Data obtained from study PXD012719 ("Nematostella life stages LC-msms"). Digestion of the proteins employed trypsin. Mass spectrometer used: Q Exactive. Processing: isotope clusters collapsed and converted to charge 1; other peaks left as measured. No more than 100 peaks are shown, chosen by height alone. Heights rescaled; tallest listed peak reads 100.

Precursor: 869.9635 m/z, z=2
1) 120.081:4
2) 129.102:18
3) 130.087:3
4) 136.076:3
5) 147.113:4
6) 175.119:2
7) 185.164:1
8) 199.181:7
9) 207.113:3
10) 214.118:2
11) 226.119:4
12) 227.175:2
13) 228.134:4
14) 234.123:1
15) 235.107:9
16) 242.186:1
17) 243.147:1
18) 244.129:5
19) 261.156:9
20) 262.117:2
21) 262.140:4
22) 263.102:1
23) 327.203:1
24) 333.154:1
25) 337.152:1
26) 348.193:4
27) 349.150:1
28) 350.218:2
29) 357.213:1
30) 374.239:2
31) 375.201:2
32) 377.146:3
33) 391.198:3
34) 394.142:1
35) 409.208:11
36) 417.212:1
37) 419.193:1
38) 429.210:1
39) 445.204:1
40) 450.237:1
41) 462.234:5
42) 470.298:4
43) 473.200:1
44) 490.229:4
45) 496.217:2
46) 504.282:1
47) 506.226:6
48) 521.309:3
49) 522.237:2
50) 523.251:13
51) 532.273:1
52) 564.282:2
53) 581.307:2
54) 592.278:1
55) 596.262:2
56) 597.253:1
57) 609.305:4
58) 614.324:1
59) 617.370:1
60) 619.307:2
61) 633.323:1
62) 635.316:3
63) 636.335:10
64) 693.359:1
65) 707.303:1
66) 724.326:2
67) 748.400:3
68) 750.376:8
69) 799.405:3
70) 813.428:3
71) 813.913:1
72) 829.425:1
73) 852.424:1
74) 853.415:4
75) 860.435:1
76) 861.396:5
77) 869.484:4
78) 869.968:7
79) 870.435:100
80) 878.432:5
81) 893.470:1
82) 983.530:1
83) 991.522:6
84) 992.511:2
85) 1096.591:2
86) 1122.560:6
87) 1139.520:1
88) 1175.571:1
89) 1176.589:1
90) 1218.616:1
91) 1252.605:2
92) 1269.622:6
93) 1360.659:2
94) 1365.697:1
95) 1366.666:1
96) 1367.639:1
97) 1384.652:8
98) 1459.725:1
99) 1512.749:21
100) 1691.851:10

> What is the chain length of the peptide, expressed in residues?
It contains 15 residues.

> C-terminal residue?
That is lysine (K).

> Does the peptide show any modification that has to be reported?
None to report.

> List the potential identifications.
1. IIKDFMIQGGDFINK (secure, 99%)

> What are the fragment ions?
147.113,y1
261.156,y2
374.239,y3
521.309,y4
636.335,y5
693.359,y6
750.376,y7
878.432,y8
991.522,y9
1122.560,y10
1269.622,y11
635.316,y11++
1384.652,y12
1512.749,y13
813.428,y14++
227.175,b2
470.298,b4
617.370,b5
748.400,b6
1218.616,b11
1365.697,b12
129.102,y1-H2O
130.087,y1-NH3
243.147,y2-H2O
244.129,y2-NH3
357.213,y3-NH3
504.282,y4-NH3
619.307,y5-NH3
860.435,y8-H2O
861.396,y8-NH3
1252.605,y11-NH3
1366.666,y12-H2O
1367.639,y12-NH3
199.181,a2
869.968,parent++
228.134,internal IN
235.107,internal DF-CO
242.186,internal IK
263.102,internal DF
375.201,internal FIN
377.146,internal GGDF
391.198,internal KDF
394.142,internal DFM
490.229,internal DFIN
522.237,internal KDFM
120.081,imm F

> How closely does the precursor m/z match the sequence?
The calculated m/z comes out at 869.9635, for an error of 0.0 ppm.

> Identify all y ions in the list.
y1, y2, y3, y4, y5, y6, y7, y8, y9, y10, y11, y12, y13 and y14.

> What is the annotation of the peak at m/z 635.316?
Ion: y11++. m/z: 635.316. Corresponds to the last 11 residues (FMIQGGDFINK), charge 2+.